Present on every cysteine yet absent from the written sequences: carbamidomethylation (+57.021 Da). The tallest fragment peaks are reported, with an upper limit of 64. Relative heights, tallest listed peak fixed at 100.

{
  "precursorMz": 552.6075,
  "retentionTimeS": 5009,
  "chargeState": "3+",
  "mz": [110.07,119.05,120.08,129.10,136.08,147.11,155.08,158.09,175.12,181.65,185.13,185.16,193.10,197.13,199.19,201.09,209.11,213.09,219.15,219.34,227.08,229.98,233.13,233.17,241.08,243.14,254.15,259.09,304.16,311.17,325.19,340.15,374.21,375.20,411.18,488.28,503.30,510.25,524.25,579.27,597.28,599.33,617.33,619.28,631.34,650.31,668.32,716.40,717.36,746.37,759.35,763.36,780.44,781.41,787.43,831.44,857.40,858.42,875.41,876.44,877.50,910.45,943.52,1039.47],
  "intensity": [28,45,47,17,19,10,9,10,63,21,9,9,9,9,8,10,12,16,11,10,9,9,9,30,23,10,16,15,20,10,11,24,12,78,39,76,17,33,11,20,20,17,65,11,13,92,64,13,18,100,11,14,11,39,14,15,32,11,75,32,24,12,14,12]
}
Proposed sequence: MAHAVSAIEEELAER
Probability: 0.99
Modified residues: none; Molecular formula: C69H114N20O25S; Cleavages seen: 12 of 14; Observed mass: 1654.801 Da
Labelled peaks: 110.07 is immonium H, 158.09 is y1-17, 175.12 is y1, 185.13 is int AI, 201.09 is int AE, 209.11 is int AH, 241.08 is int EE-18, 243.14 is int IE, 259.09 is int EE, 304.16 is y2, 340.15 is b3, 375.20 is y3, 411.18 is b4, 488.28 is y4, 510.25 is b5, 579.27 is b6-18, 597.28 is b6, 599.33 is y5-18, 617.33 is y5, 650.31 is b7-18, 668.32 is b7, 746.37 is y6, 781.41 is b8, 857.40 is y7-18, 875.41 is y7, 910.45 is b9

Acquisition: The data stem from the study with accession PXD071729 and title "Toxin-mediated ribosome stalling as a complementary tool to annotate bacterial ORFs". The sample under study is from Mycobacterium tuberculosis H37Rv. The sample was digested using trypsin. Which instrument? Orbitrap Eclipse.